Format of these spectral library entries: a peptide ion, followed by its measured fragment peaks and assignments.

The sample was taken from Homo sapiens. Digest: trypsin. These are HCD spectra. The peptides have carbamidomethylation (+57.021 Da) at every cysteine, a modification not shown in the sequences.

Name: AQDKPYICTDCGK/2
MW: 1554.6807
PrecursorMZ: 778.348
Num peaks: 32
110.401 3
114.516 3
127.209 3
129.103 22 y(1)-18
139.035 3
141.156 4
147.113 4 y(1)
152.160 3
197.043 3
200.103 12 b(2)
204.135 5 y(2)
210.340 4
212.696 5
216.529 5
226.119 28
240.728 4
244.129 31
315.130 17 b(3)
364.165 10 y(3)
580.241 7 y(5)
621.292 7 y(10)^2
657.859 8
719.694 6
740.275 21 y(6)
747.408 100
757.777 7
758.110 18
853.371 7 y(7)
886.521 6
961.031 6
1113.470 89 y(9)
1297.328 6
Estimated confidence: very high, 99%

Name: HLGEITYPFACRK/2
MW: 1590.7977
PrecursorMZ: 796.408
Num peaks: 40
110.072 40 Imm-H
129.103 11 y(1)-18
130.087 6 y(1)-17
147.113 10 y(1)
212.103 4
223.155 50 a(2)
251.150 68 b(2)
290.162 5 b(3)-18
307.143 4
387.189 4
437.214 24 b(4)
550.297 16 b(5)
633.334 6 b(6)-18
650.308 4
668.362 4
709.860 4
718.354 5
719.369 5 y(12)-17^2
732.360 17
735.425 15
774.876 10
778.402 36 y(6)
778.875 5
780.394 4
787.395 17 precursor-18^2
787.884 21 precursor-17^2
872.131 4
891.449 9
913.995 11
941.466 14 y(7)
965.545 4
1042.520 38 y(8)
1155.599 19 y(9)
1213.563 18
1284.637 5 y(10)
1286.637 6
1288.550 4
1341.663 100 y(11)
1399.647 9
1454.736 22 y(12)
Estimated confidence: very high, 99%

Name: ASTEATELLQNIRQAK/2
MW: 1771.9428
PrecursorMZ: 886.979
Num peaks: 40
129.103 49 y(1)-18
133.086 70
147.112 24 y(1)
175.118 16
177.111 21
212.103 25
243.123 15
283.141 19
284.163 15
287.148 20
302.348 20
302.387 36
441.210 17
502.312 43 y(4)
657.389 20 y(11)^2
692.903 18 y(12)^2
729.437 52 y(6)
735.391 17
757.415 19 y(13)^2
785.380 17 b(8)-18
786.343 68
786.675 24
795.836 14
803.380 42 b(8)
807.945 47 y(14)^2
837.428 15
837.923 41
838.949 16
854.463 14
857.498 75 y(7)
869.451 23
877.982 73 precursor-18^2
878.465 100 precursor-17^2
970.576 98 y(8)
1001.918 16
1083.671 54 y(9)
1178.498 16
1212.712 24 y(10)
1313.753 68 y(11)
1384.788 16 y(12)
Estimated confidence: very high, 99%